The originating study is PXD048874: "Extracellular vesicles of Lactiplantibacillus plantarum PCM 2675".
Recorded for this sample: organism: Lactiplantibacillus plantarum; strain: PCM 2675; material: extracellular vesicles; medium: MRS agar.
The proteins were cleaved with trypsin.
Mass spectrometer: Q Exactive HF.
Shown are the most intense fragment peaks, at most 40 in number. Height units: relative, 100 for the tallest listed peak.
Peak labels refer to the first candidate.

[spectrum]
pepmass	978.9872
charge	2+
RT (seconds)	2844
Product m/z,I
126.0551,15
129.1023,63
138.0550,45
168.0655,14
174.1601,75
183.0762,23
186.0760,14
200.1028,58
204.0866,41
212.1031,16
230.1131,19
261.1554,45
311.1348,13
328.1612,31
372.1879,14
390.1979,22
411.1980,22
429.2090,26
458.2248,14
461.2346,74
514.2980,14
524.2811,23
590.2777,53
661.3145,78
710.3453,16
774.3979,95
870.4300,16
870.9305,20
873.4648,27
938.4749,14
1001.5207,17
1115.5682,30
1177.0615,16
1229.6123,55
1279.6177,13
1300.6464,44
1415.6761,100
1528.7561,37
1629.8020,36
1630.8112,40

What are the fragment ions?
mz,ion
261.1554,y2+
390.1979,y3+
461.2346,y4+
590.2777,y5+
661.3145,y6+
774.3979,y7+
873.4648,y8+
1001.5207,y9+
1115.5682,y10+
1229.6123,y11+
1300.6464,y12+
1415.6761,y13+
1528.7561,y14+
1629.8020,y15+
200.1028,b2+
328.1612,b3+
429.2090,b4+
129.1023,y1-H2O+
372.1879,y3-H2O+
870.4300,y16-H2O++
870.9305,y16-NH3++
183.0762,b2-NH3+
311.1348,b3-NH3+
411.1980,b4-H2O+
524.2811,b5-H2O+
710.3453,b7-H2O+
1279.6177,b12-NH3+
212.1031,QT-H2O internal
230.1131,QT internal
458.2248,QTLD internal
1630.8112,y15+ isotope

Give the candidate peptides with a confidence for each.
AQQTLDANNQVLAEAENK
P(correct): 99%

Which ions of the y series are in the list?
y2, y3, y4, y5, y6, y7, y8, y9, y10, y11, y12, y13, y14 and y15.

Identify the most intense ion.
The signal at m/z 1415.6761 is annotated y13+: the last 13 residues (DANNQVLAEAENK), charge 1+.

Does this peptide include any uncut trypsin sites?
No, none.